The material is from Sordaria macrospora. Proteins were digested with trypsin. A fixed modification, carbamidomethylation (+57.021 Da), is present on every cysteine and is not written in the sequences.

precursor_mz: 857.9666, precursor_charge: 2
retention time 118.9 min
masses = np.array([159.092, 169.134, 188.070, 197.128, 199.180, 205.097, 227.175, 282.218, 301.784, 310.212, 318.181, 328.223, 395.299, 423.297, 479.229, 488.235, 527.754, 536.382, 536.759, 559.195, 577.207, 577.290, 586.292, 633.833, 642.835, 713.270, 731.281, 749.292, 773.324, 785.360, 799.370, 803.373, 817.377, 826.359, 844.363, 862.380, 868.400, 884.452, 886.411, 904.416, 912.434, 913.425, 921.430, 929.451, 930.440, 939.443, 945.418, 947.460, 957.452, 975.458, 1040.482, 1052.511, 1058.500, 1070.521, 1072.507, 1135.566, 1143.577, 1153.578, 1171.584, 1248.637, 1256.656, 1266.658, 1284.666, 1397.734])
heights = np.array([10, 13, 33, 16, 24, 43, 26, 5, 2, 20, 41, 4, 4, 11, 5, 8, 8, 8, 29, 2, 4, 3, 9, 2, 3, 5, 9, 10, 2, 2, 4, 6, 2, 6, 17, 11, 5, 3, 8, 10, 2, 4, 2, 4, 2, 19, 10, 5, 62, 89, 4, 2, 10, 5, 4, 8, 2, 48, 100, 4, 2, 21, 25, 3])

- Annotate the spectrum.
  y1 +W (205.097), y2 +L (318.181), b2 +LL (227.175), b3 +T (328.223), b8 (803.373), b9 +T (904.416), b10 +A (975.458), b11 +P (1072.507), b12 +V (1171.584), b13 +I (1284.666), b14 +L (1397.734), b3-H2O (310.212), b8-H2O (785.360), b9-H2O (886.411), b10-H2O (957.452), b12-H2O (1153.578), b13-H2O (1266.658), a2 (199.180), a10 (947.460), internal PV-CO (169.134), internal PV (197.128), internal PVIL (423.297), internal PVILL (536.382), immonium W (159.092)

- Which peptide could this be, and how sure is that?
  LLTGTSDDTAPVILLW
Confidence: 99%

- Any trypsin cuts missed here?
  Missed sites: 0.

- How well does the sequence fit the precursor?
  That is an error of -0.1 ppm, since the calculated m/z is 857.9667.

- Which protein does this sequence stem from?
  Protein transport protein SEC31 (SMACR_06728, A0A8S8ZL78), residues 222 to 237.